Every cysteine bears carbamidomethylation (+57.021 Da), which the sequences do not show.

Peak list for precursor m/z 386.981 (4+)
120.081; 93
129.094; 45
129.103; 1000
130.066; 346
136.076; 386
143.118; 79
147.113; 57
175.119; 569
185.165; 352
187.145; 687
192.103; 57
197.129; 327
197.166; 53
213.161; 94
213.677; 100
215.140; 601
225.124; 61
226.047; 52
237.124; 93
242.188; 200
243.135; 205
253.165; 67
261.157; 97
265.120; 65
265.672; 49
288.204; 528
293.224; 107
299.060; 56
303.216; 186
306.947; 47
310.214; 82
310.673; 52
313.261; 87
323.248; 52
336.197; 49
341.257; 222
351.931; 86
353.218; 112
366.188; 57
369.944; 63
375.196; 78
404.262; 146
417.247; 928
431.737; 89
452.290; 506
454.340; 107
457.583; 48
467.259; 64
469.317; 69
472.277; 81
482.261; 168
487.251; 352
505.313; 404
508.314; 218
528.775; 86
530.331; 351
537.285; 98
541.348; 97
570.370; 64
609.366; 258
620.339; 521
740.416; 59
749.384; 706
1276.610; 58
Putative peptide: LKVIQTLEDTTKR
Assignment confidence: very strong
Modified residues: none
Chemical formula: C67H121N19O22
Share of listed intensity explained: 29%
Protein match: TBC1 domain family member 9 (TBC1D9, Q6ZT07)
Precursor neutral mass: 1543.895 Da
Residues the ladder does not order: L1-K2
Assignments:
120.081; 93 (unknown)
129.094; 45 (unknown)
129.103; 1000 (unknown)
130.066; 346 (unknown)
136.076; 386 (unknown)
143.118; 79 (unknown)
147.113; 57 (unknown)
175.119; 569 (y_1)
185.165; 352 (unknown)
187.145; 687 (unknown)
192.103; 57 (unknown)
197.129; 327 (unknown)
197.166; 53 (unknown)
213.161; 94 (unknown)
213.677; 100 (unknown)
215.140; 601 (unknown)
225.124; 61 (unknown)
226.047; 52 (unknown)
237.124; 93 (unknown)
242.188; 200 (b_2)
243.135; 205 (unknown)
253.165; 67 (unknown)
261.157; 97 (unknown)
265.120; 65 (unknown)
265.672; 49 (unknown)
288.204; 528 (unknown)
293.224; 107 (unknown)
299.060; 56 (unknown)
303.216; 186 (y_2)
306.947; 47 (unknown)
310.214; 82 (unknown)
310.673; 52 (y_5 2+)
313.261; 87 (a_3)
323.248; 52 (b_3-H2O)
336.197; 49 (unknown)
341.257; 222 (b_3)
351.931; 86 (unknown)
353.218; 112 (unknown)
366.188; 57 (y_6-H2O 2+)
369.944; 63 (unknown)
375.196; 78 (y_6 2+)
404.262; 146 (y_3)
417.247; 928 (unknown)
431.737; 89 (y_7 2+)
452.290; 506 (unknown)
454.340; 107 (b_4)
457.583; 48 (unknown)
467.259; 64 (unknown)
469.317; 69 (KVIQ internal)
472.277; 81 (unknown)
482.261; 168 (y_8 2+)
487.251; 352 (unknown)
505.313; 404 (y_4)
508.314; 218 (unknown)
528.775; 86 (unknown)
530.331; 351 (unknown)
537.285; 98 (y_9-H2O 2+)
541.348; 97 (unknown)
570.370; 64 (unknown)
609.366; 258 (unknown)
620.339; 521 (y_5)
740.416; 59 (unknown)
749.384; 706 (y_6)
1276.610; 58 (unknown)

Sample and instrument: Sample: Homo sapiens. The proteins had been digested by trypsin. The experiment used HCD for fragmentation.